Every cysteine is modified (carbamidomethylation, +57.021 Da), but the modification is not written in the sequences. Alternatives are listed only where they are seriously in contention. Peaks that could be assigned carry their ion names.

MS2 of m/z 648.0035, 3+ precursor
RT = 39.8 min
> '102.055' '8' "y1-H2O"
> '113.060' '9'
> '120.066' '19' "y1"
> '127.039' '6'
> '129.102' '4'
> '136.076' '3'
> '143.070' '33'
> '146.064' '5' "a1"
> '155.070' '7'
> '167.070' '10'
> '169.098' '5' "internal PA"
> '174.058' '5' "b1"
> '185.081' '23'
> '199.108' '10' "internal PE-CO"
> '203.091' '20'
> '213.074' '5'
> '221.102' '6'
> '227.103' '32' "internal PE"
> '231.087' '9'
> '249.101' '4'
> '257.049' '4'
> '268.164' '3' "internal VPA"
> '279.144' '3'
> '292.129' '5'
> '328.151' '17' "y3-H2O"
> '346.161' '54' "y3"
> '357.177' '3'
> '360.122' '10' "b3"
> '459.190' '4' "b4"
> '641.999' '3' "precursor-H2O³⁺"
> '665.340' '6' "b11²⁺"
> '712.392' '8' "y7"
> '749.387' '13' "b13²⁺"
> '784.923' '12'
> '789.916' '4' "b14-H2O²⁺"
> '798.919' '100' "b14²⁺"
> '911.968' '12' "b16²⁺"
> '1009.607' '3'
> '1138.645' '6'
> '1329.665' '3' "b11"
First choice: (ac)-MEGVEEKKKEVPAVPET (0.99)
Modified residues: acetylation on the N-terminus | Formula: C84H140N20O30S | Monoisotopic mass: 1940.9765 Da | Cleavages seen: 8 of 16 | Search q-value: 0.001 | Species: Homo sapiens | Residues the ladder does not order: E2-G3, E5-E10, P12-A13, P15-E16

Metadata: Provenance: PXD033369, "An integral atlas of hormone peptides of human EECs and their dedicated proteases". The sample derives from Homo sapiens. Experimental condition: genotype: CPE knockout. These peptides were analyzed without prior protease digestion. Instrument used: Orbitrap Exploris 480.